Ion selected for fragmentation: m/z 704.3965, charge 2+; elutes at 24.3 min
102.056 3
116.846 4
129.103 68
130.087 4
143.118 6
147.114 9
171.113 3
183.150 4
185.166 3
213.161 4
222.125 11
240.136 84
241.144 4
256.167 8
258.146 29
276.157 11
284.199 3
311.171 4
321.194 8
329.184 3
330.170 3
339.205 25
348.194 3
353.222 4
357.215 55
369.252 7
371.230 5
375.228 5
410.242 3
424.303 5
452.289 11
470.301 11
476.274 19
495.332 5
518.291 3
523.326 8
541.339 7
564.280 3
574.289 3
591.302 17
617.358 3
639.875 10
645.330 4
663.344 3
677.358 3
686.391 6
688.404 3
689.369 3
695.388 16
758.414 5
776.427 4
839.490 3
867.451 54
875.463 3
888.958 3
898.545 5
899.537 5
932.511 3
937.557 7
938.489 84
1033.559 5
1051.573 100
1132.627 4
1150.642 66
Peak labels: 147.114 (y1+) | 276.157 (y2+) | 375.228 (y3+) | 476.274 (y4+) | 591.302 (y5+) | 867.451 (y7+) | 938.489 (y8+) | 1051.573 (y9+) | 1150.642 (y10+) | 639.875 (y11++) | 258.146 (b2+) | 357.215 (b3+) | 470.301 (b4+) | 541.339 (b5+) | 932.511 (b8+) | 1033.559 (b9+) | 1132.627 (b10+) | 129.103 (y1-H2O+) | 130.087 (y1-NH3+) | 240.136 (b2-H2O+) | 339.205 (b3-H2O+) | 452.289 (b4-H2O+) | 523.326 (b5-H2O+) | 686.391 (b6-H2O+) | 102.056 (a1+) | 695.388 (precursor-H2O++) | 185.166 (internal-VL-CO) | 213.161 (internal-VL) | 284.199 (internal-VLA) | 330.170 (internal-LDT) | 348.194 (internal-LAY)
ID: EKVLAYLDTVEK - 0.99
Calculated monoisotopic mass: 1406.7657 Da
Share of listed intensity explained: 83%
Backbone bonds with an ion: 10 of 11
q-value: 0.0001
From protein: MarR-type HTH domain (DEACI_0670, A0A8S0WW30)
Position in protein: 12-23
Organism: Acididesulfobacillus acetoxydans
Measured neutral mass: 1406.778 Da
Order not shown by the fragments: Y6-L7
Apparently also in the isolation window: GIVVREPSVVAMDMDNKAPLAVGDKAK [z=4] - 171.113 (b2+) | 369.252 (b4+) | 688.404 (y7+) | 898.545 (y9+) | 937.557 (b9+)

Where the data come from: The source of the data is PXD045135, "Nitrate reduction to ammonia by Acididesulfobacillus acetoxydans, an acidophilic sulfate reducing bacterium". Species sampled: Acididesulfobacillus acetoxydans. Sample conditions: strain: DSM 29876; material: cells; medium: anoxic basal medium with glycerol and yeast extract; time: mid-exponential phase; treatment: sulfate as electron acceptor (20 mM sulfate). Digestion enzyme: trypsin. The instrument in this experiment was Orbitrap Exploris 480; ions were fragmented by HCD.